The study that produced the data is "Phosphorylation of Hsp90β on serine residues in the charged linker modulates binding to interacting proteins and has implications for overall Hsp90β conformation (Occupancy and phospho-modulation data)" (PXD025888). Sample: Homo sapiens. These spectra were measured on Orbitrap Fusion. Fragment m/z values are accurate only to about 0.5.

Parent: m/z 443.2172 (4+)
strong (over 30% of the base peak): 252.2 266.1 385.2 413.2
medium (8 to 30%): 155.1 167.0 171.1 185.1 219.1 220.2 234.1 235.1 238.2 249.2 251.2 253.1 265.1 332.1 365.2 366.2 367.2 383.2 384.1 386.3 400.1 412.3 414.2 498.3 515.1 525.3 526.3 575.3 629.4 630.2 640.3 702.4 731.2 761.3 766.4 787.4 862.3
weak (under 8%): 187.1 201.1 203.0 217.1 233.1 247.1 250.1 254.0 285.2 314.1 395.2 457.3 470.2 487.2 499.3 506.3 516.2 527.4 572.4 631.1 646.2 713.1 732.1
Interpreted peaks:
| m/z | ion |
|---|---|
| 155.1 | y1 +K(+8) |
| 252.2 | y2 +P |
| 383.2 | y3 +M |
| 629.4 | y5 +DM |
| 766.4 | y6 +H |
| 457.3 | y7++ +F |
| 572.4 | y9++ +DD |
| 266.1 | b2 +R(+10)V |
| 413.2 | b3 +F |
| 526.3 | b4 +I |
| 234.1 | y2-H2O |
| 365.2 | y3-H2O |
| 366.2 | y3-NH3 |
| 395.2 | b3-H2O |
| 238.2 | a2 |
| 385.2 | a3 |
| 498.3 | a4 |
| 414.2 | b3 isotope |
| 527.4 | b4 isotope |
Proposed peptides: {"R(+10)VFITDDFHDMMPK(+8)": "almost certain, 99%"}
Formula: C66[13C]12H118N14[15N]6O22S2
Matched intensity: 52%
Backbone bonds with an ion: 10 of 13
Protein: Endoplasmin (HSP90B1, P14625)
Stretches of unproven order: R1-V2, D10-M11